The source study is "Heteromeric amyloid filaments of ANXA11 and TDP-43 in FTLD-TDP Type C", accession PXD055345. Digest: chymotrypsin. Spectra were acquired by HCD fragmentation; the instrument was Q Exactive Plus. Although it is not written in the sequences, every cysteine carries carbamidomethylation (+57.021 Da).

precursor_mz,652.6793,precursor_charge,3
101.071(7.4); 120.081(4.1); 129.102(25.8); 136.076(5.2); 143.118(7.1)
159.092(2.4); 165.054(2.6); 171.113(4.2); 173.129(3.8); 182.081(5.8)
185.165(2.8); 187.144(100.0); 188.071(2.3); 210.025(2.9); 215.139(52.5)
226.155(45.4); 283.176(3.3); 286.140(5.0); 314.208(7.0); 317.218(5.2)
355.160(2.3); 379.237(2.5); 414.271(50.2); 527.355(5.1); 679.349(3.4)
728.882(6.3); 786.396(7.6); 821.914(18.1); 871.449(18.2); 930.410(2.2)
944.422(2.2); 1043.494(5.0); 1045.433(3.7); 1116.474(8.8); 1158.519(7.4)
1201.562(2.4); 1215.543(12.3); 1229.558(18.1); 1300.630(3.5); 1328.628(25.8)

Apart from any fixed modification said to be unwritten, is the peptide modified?
No, none.

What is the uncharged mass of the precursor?
Take the m/z, subtract 1.00728, multiply what remains by 3, and you get 1955.016 Da.

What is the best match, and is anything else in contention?
#1 TLVADVNADRNMEIPKGL (confidence 0.99)

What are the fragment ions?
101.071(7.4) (n/a); 120.081(4.1) (n/a); 129.102(25.8) (n/a); 136.076(5.2) (n/a); 143.118(7.1) (n/a)
159.092(2.4) (n/a); 165.054(2.6) (n/a); 171.113(4.2) (y2-H2O); 173.129(3.8) (n/a); 182.081(5.8) (n/a)
185.165(2.8) (n/a); 187.144(100.0) (a2); 188.071(2.3) (n/a); 210.025(2.9) (n/a); 215.139(52.5) (b2)
226.155(45.4) (int(PK)); 283.176(3.3) (int(PKG)); 286.140(5.0) (int(VAD)); 314.208(7.0) (b3); 317.218(5.2) (y3)
355.160(2.3) (n/a); 379.237(2.5) (n/a); 414.271(50.2) (y4); 527.355(5.1) (y5); 679.349(3.4) (y12++)
728.882(6.3) (y13++); 786.396(7.6) (y14++); 821.914(18.1) (y15++); 871.449(18.2) (y16++); 930.410(2.2) (n/a)
944.422(2.2) (n/a); 1043.494(5.0) (n/a); 1045.433(3.7) (n/a); 1116.474(8.8) (n/a); 1158.519(7.4) (n/a)
1201.562(2.4) (n/a); 1215.543(12.3) (n/a); 1229.558(18.1) (n/a); 1300.630(3.5) (b12); 1328.628(25.8) (n/a)

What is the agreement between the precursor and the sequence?
m/z (calc) = 652.6788; error = +0.7 ppm.

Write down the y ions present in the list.
y3, y4, y5, y12, y13, y14, y15 and y16.